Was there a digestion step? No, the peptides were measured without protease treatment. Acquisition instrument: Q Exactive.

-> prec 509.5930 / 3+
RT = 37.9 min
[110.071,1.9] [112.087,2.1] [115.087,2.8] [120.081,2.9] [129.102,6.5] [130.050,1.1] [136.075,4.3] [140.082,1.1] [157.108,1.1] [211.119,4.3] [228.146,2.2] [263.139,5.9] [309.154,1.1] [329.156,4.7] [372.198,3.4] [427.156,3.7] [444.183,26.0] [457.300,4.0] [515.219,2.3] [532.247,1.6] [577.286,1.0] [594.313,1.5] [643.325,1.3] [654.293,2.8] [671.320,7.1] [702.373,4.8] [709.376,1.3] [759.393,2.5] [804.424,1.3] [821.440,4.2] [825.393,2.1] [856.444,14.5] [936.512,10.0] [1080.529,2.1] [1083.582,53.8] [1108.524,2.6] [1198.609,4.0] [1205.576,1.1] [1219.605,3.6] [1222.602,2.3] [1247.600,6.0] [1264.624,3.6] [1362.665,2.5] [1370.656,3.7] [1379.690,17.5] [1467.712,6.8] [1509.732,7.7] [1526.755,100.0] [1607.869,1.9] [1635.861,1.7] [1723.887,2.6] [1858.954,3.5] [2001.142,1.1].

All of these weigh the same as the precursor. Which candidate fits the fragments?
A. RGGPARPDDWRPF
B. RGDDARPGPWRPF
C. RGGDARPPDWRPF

B fits best.

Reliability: almost certain
Peak assignments: 1526.755 [prec+]; 1083.582 [y9+]; 444.183 [b4+]; 856.444 [y7+]; 671.320 [b6+]; 1247.600 [b11-NH3+]; 263.139 [y2+]; 702.373 [y5+]; 329.156 [b3+]; 1198.609 [y10+]; 427.156 [b4-NH3+]; 1370.656 [y12+]; 1264.624 [b11+]; 120.081 [F immonium]; 654.293 [b6-NH3+]; 1108.524 [b10+]; 759.393 [y6+]; 515.219 [b5+]; 228.146 [int. AR]; 112.087 [R-NH3 immonium]; 1080.529 [a10+]; 825.393 [b8+]; 594.313 [int. PGPWR]; 643.325 [a6+]